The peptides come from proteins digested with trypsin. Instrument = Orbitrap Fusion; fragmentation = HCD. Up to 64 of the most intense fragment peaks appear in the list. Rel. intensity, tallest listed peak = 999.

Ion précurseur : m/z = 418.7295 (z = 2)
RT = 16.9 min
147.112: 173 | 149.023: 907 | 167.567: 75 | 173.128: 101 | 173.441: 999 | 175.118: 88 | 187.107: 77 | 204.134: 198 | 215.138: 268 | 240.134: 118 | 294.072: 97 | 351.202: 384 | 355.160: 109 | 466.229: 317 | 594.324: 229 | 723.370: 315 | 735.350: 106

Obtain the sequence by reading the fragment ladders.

At charge 2+, a precursor m/z of 418.7295 gives a neutral mass of 835.444 Da.

y ladder as read from the C-terminus, with water plus a proton (19.018) as the base:
y1 147.112: +128.094 = K
y2 204.134: +57.022 = G
y3 351.202: +147.068 = F
y4 466.229: +115.027 = D
y5 594.324: +128.095 = K
y6 723.370: +129.046 = E
Last y -> MH+ (whole peptide): 113.08 = L/I

IEKDFGK is the matched peptide, and its calculated mass is 835.444 Da. Caveat: nothing in these steps tells L from I.

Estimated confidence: 99%
Annotation:
147.112	y1
204.134	y2
351.202	y3
466.229	y4
594.324	y5
723.370	y6
187.107	y2-NH3
215.138	a2